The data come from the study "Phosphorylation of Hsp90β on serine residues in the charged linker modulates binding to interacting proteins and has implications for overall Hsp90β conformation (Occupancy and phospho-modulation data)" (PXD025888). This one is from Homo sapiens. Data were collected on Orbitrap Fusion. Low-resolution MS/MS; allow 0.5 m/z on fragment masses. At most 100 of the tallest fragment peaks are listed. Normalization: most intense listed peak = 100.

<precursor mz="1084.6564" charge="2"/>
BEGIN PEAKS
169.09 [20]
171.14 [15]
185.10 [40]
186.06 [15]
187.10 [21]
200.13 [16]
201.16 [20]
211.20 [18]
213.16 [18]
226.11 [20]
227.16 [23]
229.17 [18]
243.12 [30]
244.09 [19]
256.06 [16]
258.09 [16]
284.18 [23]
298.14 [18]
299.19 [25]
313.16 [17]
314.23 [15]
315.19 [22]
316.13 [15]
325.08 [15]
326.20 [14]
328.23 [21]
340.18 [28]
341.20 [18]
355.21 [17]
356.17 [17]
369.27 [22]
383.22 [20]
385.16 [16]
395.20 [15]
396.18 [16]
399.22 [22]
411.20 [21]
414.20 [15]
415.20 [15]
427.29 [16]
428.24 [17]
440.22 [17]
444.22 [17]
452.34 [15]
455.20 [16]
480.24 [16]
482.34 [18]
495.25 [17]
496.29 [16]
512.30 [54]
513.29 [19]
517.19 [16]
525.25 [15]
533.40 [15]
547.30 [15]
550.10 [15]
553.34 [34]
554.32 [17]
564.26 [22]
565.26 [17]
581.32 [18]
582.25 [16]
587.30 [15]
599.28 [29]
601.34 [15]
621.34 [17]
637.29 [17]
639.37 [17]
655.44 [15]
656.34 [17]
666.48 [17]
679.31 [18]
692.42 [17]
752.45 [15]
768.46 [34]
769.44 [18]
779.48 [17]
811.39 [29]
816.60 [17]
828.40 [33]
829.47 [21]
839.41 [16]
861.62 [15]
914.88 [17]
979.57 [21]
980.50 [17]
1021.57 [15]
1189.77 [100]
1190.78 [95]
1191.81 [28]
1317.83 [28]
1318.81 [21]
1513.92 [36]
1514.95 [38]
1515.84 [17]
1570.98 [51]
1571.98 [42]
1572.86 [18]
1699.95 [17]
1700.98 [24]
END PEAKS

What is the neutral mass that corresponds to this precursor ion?
The value is 2167.298 Da, the product of (m/z − 1.00728) and 2.

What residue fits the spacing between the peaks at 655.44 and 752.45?
Delta = 97.01; match: proline (P) (residue mass 97.05).

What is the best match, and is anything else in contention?
GLLGQEGPVQPLSLLLALALR[Label:13C(6)15N(4)] [confident, 99%]

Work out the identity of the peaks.
  1189.77 y11+
  1190.78 y11+ 13C
  1570.98 y15+
  1571.98 y15+ 13C
  185.10 y1+
  1514.95 y14+ 13C
  1513.92 y14+
  553.34 y5+
  1317.83 y12+
  284.18 b3+
  369.27 y3+
  979.57 y9+ or b10+
  1318.81 y12+ 13C
  482.34 y4+
  341.20 b4+
  581.32 b6-NH3+
  298.14 y2+
  637.29 b7-H2O+
  1699.95 y16+
  666.48 y6+
  779.48 y7+
  313.16 a4+
  171.14 b2+
  655.44 b7+
  752.45 b8+

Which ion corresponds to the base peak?
The annotation at m/z 1189.77 is y11+, which stands for the last 11 residues (PLSLLLALALR), charge 1+.